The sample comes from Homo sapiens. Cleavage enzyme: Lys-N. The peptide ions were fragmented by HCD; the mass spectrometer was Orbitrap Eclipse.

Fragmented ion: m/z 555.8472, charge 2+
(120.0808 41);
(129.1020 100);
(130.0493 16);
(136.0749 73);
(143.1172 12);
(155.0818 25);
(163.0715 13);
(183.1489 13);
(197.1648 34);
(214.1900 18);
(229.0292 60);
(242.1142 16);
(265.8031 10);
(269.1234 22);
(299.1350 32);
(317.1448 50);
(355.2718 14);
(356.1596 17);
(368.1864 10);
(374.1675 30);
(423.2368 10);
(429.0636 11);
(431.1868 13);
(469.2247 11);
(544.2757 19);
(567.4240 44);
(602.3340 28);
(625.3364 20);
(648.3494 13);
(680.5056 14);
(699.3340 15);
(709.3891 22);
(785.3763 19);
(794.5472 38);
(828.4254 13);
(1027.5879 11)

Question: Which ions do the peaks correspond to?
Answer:
- 163.0715: y2
- 214.1900: a2
- 242.1142: internal PGS
- 269.1234: internal GGPG
- 299.1350: y4-H2O
- 317.1448: y4
- 355.2718: b3
- 356.1596: y5-H2O
- 374.1675: y5
- 431.1868: y6
- 544.2757: y7
- 567.4240: b5
- 625.3364: y8-H2O
- 680.5056: b6
- 794.5472: b8

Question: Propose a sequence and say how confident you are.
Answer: KIILVIGGPGSG 99%

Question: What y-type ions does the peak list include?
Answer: y2, y4, y5, y6 and y7.